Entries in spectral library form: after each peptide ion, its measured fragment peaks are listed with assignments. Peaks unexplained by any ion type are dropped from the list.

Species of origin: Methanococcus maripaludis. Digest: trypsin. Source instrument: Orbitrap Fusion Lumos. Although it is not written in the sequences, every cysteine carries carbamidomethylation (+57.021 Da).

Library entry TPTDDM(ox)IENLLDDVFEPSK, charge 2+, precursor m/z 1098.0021
120.0799 <641> "imm F"
147.1119 <743> "y1"
171.1119 <1052> "a2"
185.0907 <625> "int(PS)"
199.1067 <1799> "b2"
234.1436 <1821> "y2"
313.1840 <701> "y3-H2O"
331.1964 <10000> "y3"
415.1805 <675> "b4"
429.1613 <723> "int(PTDD)"
442.2271 <1508> "y4-H2O"
460.2370 <867> "y4"
512.1935 <674> "b5-H2O"
530.2106 <1160> "b5"
607.3092 <2068> "y5"
659.2334 <999> "b6-H2O"
677.2405 <894> "b6"
706.3734 <906> "y6"
790.3256 <853> "b7"
936.4223 <1268> "y8"
1049.5012 <1656> "y9"
1065.9950 <955> "p-CH4SO++"
1066.5039 <1855> "p-CH4SO++ iso1"
1089.4952 <1250> "p-NH3++"
1146.4908 <668> "b10"
1276.6396 <1984> "y11"
1405.6864 <2030> "y12"
Est. probability: 0.99

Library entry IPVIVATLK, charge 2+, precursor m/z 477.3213
84.0804 <943> "imm K-NH3"
86.0955 <10000> "imm L/I"
129.1010 <2426> "y1-H2O"
130.0848 <1591> "y1-NH3"
147.1115 <3905> "y1"
183.1480 <2469> "a2"
211.1424 <1987> "b2"
254.1479 <579> "int(VAT-H2O)"
260.1959 <1278> "y2"
272.1595 <470> "int(VAT)"
310.2105 <2689> "b3"
361.2405 <1186> "y3"
420.7814 <794> "y8++"
432.2797 <1362> "y4"
480.3182 <569> "int(PVIVA)"
531.3494 <1900> "y5"
644.4308 <3274> "y6"
743.5002 <985> "y7"
Est. probability: 0.99

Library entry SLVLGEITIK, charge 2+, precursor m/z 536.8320
84.0436 <410> "imm E-H2O"
86.0956 <10000> "imm L/I"
129.1013 <728> "y1-H2O"
147.1116 <734> "y1"
173.1273 <5439> "a2"
183.1115 <480> "b2-H2O"
201.1222 <3997> "b2"
260.1952 <436> "y2"
300.1539 <1287> "int(LGE)"
300.1907 <1340> "b3"
361.2425 <673> "y3"
401.2009 <621> "int(GEIT)"
413.2367 <523> "int(LGEI)"
474.3263 <401> "y4"
660.3906 <3086> "y6"
773.4742 <2991> "y7"
872.5416 <2083> "y8"
Est. probability: 0.99